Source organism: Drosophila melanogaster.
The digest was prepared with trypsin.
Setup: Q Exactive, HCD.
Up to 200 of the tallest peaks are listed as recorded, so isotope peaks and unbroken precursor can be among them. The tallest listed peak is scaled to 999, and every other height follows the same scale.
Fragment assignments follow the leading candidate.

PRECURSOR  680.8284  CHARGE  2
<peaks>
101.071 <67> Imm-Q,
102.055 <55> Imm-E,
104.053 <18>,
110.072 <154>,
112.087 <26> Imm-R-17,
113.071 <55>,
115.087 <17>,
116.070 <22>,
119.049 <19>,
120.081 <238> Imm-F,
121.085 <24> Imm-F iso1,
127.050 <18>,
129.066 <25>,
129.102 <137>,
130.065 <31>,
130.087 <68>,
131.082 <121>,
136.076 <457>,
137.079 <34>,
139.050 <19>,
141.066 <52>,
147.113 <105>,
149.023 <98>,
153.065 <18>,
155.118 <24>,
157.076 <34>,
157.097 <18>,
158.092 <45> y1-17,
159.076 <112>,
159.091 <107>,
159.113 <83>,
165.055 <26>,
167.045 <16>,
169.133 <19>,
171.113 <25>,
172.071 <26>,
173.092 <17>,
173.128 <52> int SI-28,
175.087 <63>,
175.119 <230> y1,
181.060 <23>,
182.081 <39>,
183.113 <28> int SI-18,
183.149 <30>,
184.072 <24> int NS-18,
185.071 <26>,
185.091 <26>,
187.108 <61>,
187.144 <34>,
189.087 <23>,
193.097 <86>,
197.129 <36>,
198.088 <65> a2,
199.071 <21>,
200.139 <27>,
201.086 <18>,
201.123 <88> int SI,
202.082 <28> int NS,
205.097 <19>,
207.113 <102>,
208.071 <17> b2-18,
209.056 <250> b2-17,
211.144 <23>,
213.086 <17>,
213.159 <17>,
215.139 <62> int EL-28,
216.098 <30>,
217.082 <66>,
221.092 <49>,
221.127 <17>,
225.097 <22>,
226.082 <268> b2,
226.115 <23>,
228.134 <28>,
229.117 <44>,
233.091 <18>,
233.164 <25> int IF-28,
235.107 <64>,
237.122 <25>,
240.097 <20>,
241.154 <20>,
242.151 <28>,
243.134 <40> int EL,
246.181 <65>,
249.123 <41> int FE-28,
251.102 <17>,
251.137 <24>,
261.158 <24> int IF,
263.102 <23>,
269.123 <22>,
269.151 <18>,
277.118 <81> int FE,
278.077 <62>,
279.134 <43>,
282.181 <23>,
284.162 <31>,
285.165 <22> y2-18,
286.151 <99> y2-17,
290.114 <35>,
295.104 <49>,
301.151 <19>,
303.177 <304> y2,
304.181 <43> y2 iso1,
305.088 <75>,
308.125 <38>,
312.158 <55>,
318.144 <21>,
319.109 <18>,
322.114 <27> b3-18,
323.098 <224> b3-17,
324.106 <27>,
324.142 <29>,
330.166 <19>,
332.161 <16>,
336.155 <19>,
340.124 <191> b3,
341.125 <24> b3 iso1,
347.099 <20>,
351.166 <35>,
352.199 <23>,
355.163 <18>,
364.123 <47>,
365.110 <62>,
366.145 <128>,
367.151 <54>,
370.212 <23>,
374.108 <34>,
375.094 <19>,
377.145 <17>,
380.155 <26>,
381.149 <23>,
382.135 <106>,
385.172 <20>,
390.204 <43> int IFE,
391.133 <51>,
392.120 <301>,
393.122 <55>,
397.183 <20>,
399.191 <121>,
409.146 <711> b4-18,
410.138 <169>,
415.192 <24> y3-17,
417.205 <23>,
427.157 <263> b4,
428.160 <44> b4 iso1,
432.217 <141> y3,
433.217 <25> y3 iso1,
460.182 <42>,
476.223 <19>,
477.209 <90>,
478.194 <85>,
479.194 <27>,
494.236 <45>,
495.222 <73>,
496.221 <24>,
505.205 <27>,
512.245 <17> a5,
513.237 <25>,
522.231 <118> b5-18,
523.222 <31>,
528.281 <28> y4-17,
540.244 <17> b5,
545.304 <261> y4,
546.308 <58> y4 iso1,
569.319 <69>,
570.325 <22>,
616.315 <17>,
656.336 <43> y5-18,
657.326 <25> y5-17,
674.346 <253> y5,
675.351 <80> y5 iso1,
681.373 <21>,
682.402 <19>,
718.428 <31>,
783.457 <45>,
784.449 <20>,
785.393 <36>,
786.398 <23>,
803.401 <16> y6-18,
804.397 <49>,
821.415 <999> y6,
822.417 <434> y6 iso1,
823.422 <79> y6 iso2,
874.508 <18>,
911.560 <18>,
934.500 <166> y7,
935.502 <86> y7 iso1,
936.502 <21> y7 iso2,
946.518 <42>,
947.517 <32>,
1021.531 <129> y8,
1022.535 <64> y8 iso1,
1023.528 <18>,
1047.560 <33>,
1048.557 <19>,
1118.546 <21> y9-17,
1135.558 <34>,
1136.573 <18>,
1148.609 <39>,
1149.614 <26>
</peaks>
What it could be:
* [Gln->pyro-Glu]-QNNSIFELEQR, 0.99
Calculated monoisotopic mass: 1359.6419 Da; Precursor mass error: +0.3 ppm; Intensity explained: 52%; Bonds covered: 9 of 10; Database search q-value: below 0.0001; Order taken from the database: Q1-N2